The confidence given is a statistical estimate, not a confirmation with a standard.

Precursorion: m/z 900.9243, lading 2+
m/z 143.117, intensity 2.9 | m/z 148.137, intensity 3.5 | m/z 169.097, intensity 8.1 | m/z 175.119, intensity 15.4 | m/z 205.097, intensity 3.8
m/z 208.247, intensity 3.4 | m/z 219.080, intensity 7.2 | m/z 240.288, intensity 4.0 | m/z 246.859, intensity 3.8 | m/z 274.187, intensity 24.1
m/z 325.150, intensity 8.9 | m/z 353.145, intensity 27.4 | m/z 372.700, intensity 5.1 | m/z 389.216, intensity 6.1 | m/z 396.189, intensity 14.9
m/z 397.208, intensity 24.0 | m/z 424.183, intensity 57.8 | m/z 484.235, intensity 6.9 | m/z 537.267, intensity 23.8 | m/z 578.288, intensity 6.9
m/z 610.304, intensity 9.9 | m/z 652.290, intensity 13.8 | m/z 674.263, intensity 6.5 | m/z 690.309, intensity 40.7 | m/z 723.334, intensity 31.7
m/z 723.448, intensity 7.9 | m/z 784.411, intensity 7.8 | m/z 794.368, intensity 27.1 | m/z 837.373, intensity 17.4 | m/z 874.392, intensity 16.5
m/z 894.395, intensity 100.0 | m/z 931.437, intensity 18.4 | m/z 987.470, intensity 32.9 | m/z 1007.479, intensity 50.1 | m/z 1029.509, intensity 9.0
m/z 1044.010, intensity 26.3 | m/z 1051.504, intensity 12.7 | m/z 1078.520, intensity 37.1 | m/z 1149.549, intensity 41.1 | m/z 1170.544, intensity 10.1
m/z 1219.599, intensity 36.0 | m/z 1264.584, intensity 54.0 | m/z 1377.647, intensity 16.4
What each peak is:
175.119,y1
274.187,y2
389.216,y3
690.309,y6
837.373,y7
894.395,y8
1007.479,y9
1078.520,y10
1149.549,y11
1264.584,y12
1377.647,y13
353.145,b4
424.183,b5
537.267,b6
652.290,b7
723.334,b8
794.368,b9
325.150,a4
396.189,a5
169.097,internal PA
205.097,internal GF
397.208,internal PALD
Matches:
  (-17.03)-QGSPALDAALGFGEDDVR (99%)
PTMs: cyclisation to pyroglutamate on the N-terminus
Calculated monoisotopic mass: 1799.8326 Da
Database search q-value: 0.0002
Neutral mass: 1799.834 Da
Residues whose order the peaks leave open: Q1-P4, G13-D15

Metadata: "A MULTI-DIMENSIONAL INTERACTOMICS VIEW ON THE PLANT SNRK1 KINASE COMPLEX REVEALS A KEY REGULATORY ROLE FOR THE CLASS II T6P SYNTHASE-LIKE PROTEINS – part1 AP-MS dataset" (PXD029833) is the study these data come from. Origin (species): Arabidopsis thaliana. The protease used was trypsin.